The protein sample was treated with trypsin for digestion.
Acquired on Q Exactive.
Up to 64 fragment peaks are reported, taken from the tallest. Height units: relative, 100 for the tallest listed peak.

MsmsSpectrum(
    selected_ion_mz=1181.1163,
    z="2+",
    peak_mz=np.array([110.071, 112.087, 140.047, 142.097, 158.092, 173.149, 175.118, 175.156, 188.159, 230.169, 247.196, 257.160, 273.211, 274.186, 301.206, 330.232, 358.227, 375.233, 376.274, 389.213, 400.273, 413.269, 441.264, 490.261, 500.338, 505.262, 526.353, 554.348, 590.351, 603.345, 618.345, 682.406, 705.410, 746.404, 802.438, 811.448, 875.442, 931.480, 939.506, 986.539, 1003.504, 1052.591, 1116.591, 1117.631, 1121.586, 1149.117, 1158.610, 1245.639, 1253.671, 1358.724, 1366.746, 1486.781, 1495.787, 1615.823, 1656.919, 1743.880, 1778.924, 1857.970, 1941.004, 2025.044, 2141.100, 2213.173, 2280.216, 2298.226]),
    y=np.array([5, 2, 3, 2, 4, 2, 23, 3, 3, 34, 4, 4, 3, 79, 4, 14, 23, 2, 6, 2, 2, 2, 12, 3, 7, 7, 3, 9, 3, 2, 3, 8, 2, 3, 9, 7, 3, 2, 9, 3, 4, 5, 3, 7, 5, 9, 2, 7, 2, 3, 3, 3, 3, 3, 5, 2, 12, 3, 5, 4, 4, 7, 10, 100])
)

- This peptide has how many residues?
  It contains 18 residues.

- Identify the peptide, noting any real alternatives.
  {"(+229.16)-QM(+15.99)IQEQISNLEAQITDVR": 0.99}

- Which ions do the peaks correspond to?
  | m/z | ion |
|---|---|
| 274.19 | y2 |
| 230.17 | whole tag |
| 358.23 | b1 |
| 175.12 | y1 |
| 330.23 | a1 |
| 441.26 | b2-CH4SO |
| 1149.12 | p-CH4SO^2+ |
| 802.44 | y7 |
| 554.35 | b3-CH4SO |
| 939.51 | b6-CH4SO |
| 682.41 | b4-CH4SO |
| 1245.64 | y11 |
| 505.26 | b2 |
| 811.45 | b5-CH4SO |
| 1052.59 | b7-CH4SO |
| 257.16 | y2-NH3 |
| 158.09 | y1-NH3 |
| 1003.50 | b6 |
| 875.44 | b5 |
| 1486.78 | y13 |
| 618.35 | b3 |
| 1116.59 | b7 |
| 1366.75 | b10-CH4SO |
| 490.26 | y4 |
| 746.40 | b4 |
| 1358.72 | y12 |
| 590.35 | a3 |
| 1495.79 | b11-CH4SO |
| 1615.82 | y14 |
| 603.35 | y5 |
| 1743.88 | y15 |
| 1158.61 | y10 |
| 931.48 | y8 |
| 389.21 | y3 |
| 112.09 | imm(R-NH3) |
| 1253.67 | b9-CH4SO |